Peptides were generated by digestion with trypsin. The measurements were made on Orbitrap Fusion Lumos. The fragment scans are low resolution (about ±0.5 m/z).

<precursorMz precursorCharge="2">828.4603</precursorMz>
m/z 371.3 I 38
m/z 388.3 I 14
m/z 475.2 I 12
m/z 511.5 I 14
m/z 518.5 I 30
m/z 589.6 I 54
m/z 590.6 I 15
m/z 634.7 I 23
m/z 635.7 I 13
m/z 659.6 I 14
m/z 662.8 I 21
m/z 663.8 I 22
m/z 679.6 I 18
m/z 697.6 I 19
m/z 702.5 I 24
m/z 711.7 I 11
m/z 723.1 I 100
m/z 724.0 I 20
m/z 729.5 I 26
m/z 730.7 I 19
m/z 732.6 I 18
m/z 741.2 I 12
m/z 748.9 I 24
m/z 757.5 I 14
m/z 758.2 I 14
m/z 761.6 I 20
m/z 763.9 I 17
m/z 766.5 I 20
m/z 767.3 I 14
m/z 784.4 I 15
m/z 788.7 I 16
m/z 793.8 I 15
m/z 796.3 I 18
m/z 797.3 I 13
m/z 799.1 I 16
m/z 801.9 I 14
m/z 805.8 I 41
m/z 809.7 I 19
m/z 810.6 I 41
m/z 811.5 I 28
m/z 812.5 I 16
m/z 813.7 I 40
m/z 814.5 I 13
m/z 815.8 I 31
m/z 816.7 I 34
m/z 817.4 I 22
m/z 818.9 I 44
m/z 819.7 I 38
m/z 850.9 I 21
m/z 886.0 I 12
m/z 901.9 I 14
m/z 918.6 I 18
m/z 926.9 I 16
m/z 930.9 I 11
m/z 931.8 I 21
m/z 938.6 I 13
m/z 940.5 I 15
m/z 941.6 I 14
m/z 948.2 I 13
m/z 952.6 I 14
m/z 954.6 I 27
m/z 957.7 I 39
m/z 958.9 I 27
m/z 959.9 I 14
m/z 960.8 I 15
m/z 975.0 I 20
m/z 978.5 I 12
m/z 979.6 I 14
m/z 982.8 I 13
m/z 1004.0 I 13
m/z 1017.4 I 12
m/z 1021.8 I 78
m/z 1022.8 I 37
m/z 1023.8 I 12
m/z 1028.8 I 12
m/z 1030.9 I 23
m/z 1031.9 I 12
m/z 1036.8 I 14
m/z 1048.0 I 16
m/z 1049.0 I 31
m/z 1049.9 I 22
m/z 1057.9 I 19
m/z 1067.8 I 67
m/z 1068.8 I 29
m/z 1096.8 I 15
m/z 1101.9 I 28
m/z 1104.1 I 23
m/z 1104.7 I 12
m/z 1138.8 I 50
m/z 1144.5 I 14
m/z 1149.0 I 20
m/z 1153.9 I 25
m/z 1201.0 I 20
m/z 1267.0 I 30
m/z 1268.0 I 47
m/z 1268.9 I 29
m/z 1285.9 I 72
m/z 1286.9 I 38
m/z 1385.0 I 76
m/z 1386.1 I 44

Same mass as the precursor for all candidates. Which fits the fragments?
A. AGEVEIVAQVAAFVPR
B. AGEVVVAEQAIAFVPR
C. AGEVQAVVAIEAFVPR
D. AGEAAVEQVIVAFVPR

The answer is AGEVVVAEQAIAFVPR, option B.

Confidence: firm
Labelled peaks: 371.3 (y3+); 518.5 (y4+); 589.6 (y5+); 702.5 (y6+); 1030.9 (y9+); 1101.9 (y10+); 1201.0 (y11+); 954.6 (b10+); 1067.8 (b11+); 1138.8 (b12+); 1285.9 (b13+); 1385.0 (b14+); 590.6 (y5+ 13C); 1031.9 (y9+ 13C); 1068.8 (b11+ 13C); 1286.9 (b13+ 13C); 1386.1 (b14+ 13C)